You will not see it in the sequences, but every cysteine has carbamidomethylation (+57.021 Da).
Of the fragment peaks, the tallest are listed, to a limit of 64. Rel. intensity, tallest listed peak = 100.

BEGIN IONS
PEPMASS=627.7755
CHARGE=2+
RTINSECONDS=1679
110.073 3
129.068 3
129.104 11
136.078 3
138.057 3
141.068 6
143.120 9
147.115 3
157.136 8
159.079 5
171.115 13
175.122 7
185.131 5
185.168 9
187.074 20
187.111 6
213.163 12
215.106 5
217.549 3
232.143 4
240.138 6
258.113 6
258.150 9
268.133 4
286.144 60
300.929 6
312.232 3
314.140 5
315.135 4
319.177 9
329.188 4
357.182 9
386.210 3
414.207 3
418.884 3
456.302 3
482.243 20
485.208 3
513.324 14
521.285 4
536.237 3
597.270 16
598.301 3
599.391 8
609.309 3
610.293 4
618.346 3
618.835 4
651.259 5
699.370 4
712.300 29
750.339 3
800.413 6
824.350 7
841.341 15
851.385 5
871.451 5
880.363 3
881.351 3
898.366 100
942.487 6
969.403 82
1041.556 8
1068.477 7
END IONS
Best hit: ADVAGEDDYSGR [confident]
Mods: none; Elemental formula: C50H75N15O23; Calculated monoisotopic mass: 1253.5160 Da; Matched intensity: 71%; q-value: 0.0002; From protein: Thioredoxin reductase (trxB, A0A1D2LGG2); Location: 120-131; Species: Brochothrix thermosphacta; Measured neutral mass: 1253.536 Da
Peak labels: int AG 129.068, imm Y 136.078, int VA-CO 143.120, a2 159.079, int VA 171.115, y1 175.122, b2 187.074, int DV-CO 187.111, int DV 215.106, y2 232.143, int AGE 258.113, a3 258.150, b3-H2O 268.133, b3 286.144, y3 319.177, a4 329.188, b4 357.182, a5 386.210, b5 414.207, y4 482.243, y9++ 485.208, y5 597.270, y6 712.300, y7 841.341, y8-H2O 880.363, y8 898.366, y9 969.403, y10 1068.477
Likely co-fragmented peptide: VIVAATTGGHTAR (2+), giving b2 213.163, b3 312.232, y8 800.413, y9 871.451, y10 942.487, y11 1041.556

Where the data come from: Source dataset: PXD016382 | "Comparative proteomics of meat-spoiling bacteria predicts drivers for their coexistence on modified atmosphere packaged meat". Sample conditions: material: bacterial cells; medium: meat simulation medium; time: exponential growth phase. The protease here was trypsin. These are HCD spectra acquired on Q Exactive HF-X.